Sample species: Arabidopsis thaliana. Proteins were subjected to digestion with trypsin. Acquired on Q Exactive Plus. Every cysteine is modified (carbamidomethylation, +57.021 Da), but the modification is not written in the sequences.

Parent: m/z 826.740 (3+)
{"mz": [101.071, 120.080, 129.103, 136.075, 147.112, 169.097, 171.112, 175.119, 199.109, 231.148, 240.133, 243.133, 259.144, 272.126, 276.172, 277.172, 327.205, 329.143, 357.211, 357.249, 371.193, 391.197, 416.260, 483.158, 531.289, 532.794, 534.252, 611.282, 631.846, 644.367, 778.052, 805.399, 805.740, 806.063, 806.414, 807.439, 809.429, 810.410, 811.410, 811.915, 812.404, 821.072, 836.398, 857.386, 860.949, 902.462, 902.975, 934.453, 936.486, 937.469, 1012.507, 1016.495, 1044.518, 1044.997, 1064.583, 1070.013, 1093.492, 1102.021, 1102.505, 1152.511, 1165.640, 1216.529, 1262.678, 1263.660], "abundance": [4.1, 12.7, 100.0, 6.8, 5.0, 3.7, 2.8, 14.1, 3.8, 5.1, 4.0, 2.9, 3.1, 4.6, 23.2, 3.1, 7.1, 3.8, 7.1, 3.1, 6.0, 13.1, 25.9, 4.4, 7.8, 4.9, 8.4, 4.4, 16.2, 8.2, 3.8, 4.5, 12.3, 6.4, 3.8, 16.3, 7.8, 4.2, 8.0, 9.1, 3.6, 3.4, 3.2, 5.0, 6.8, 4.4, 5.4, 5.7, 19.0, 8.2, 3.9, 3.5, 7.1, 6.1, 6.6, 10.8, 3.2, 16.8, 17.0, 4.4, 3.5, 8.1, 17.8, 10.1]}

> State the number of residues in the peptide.
The peptide has 22 residues.

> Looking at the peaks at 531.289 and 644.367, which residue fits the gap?
The interval measures 113.078 and matches leucine or isoleucine (L/I), residue mass 113.084.

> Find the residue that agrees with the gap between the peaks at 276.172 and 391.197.
A residue mass of 115.027, that of aspartate (D), matches the observed gap of 115.025.

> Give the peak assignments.
Q immonium 101.071; F immonium 120.080; Y immonium 136.075; int AV 171.112; y1 175.119; int PT 199.109; b2-NH3 259.144; b2 276.172; int PTK 327.205; int IDAA 371.193; b3 391.197; y4 416.260; int DGYM(ox) 483.158; y5 531.289; y9++ 532.794; b5 611.282; y11++ 631.846; y6 644.367; y7 807.439; y15++ 811.410; y15++ 13C 811.915; p-NH3+++ 821.072; b15++ 836.398; b7 857.386; y16++ 860.949; y17-CH4SO++ 902.462; y17++ 934.453; y8 936.486; y19-CH4SO++ 1012.507; y19++ 1044.518; y9 1064.583; y20-NH3++ 1093.492; y20++ 1102.021; y10 1165.640; b11 1216.529; y11 1262.678

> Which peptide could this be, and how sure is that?
#1 FKDGYM(ox)VSSGQPTKEYIDAAVR: almost certain, 99%